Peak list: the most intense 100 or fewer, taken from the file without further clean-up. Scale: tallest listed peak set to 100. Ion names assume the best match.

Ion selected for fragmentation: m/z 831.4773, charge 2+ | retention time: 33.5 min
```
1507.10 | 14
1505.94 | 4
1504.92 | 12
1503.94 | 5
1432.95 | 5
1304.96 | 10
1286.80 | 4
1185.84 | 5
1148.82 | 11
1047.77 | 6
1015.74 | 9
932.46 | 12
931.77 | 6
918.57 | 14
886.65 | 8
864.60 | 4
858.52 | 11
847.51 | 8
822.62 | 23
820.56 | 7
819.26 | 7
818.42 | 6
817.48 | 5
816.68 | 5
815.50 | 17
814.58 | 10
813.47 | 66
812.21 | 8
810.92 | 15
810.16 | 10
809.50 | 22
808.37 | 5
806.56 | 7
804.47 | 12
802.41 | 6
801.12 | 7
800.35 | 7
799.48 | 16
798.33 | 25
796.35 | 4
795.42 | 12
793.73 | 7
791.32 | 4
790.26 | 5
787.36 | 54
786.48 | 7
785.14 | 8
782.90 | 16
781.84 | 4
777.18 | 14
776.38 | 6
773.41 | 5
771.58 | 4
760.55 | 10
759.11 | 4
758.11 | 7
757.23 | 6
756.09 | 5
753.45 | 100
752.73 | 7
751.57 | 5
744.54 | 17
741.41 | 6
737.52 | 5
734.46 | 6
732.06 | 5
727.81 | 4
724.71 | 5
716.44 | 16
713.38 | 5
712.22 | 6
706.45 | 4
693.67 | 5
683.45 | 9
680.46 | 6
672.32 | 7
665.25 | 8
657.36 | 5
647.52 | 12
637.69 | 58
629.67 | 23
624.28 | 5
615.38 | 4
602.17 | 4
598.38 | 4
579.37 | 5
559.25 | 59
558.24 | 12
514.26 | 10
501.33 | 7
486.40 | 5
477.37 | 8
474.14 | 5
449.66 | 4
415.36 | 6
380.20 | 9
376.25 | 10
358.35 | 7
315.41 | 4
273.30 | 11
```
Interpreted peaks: y1 = 376.25, b2 = 415.36, y2 = 477.37, a3 = 486.40, b3 = 514.26, b4-NH3 = 598.38, b4 = 615.38, y3 = 647.52, a5 = 716.44, b5 = 744.54, b6-NH3 = 798.33, b6-NH3 isotope = 799.48, b6 = 815.50, b6 isotope = 816.68, precursor-H2O++ = 822.62, y5 = 847.51, a7 = 858.52, b7 = 886.65, y6 = 918.57, b8 = 1015.74, y7 = 1047.77, y8 = 1148.82, b9 = 1185.84, y10 = 1304.96
Possible sequences:
* (+229.16)-QGVTEAAEK(+42.01)TK(+229.16) | 0.99
Modifications: a TMT 6/10/11-plex tag on the N-terminus, acetylation on K9 and a TMT 6/10/11-plex tag on K11 | Elemental formula: C66[13C]8H126N16[15N]2O24 | Calculated monoisotopic mass: 1660.9401 Da | Mass error: -0.1 ppm | Intensity explained: 23% | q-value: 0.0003 | Order not shown by the fragments: none

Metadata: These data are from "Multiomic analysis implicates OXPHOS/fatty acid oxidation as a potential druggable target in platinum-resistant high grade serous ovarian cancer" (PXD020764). The sample material stems from Homo sapiens. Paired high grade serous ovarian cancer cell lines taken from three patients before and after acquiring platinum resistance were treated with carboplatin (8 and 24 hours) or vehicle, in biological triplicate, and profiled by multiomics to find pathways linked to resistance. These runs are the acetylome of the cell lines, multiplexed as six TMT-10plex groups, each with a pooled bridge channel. Cell lysates digested, acetyl-lysine peptides enriched with an antibody, TMT-10plex labelled with a pooled bridge channel, analysed by LC-MS/MS on an Orbitrap Fusion. Conditions of this sample: material: cells; health: high grade serous ovarian cancer; extract: acetyl-lysine peptide enrichment (acetylome); multiplexed conditions: cell line pairs (platinum-sensitive and resistant), carboplatin 8 h, 24 h or vehicle, plus bridge channel. The sample was digested using trypsin. Acquired on Orbitrap Fusion with CID. Fragment tolerance: 0.5 m/z.